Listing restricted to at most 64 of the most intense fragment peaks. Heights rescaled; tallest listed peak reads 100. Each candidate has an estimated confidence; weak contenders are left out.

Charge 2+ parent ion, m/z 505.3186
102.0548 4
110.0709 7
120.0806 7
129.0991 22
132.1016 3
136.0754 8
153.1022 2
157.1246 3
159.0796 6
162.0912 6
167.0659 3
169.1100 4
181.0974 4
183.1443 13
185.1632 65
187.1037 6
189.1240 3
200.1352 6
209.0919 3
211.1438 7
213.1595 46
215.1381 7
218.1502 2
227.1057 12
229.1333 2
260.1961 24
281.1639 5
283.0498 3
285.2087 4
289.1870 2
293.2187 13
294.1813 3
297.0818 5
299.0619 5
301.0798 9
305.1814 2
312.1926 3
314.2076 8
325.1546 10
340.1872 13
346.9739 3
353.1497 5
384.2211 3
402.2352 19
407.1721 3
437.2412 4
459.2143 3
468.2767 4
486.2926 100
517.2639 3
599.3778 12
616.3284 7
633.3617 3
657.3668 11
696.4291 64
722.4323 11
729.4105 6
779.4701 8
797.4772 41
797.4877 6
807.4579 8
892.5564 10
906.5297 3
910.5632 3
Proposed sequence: VLTPIPELK
Probability correct: 0.99
Mass error: +0.7 ppm; Share of listed intensity explained: 61%; Order not fixed by the main ion series: P6-E7, L8-K9
Annotated peaks: y4 = 486.29; a2 = 185.16; y6 = 696.43; b2 = 213.16; y7 = 797.48; y2 = 260.20; int. IPE = 340.19; y5 = 599.38; y8-H2O = 892.56; b3 = 314.21; y7-H2O = 779.47; int. PI = 211.14; int. LT = 215.14; int. PIPE = 437.24; imm(E) = 102.05; y4-H2O = 468.28; int. LTP = 312.19; y8 = 910.56; int. LTP-H2O = 294.18

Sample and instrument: The digesting enzyme was trypsin.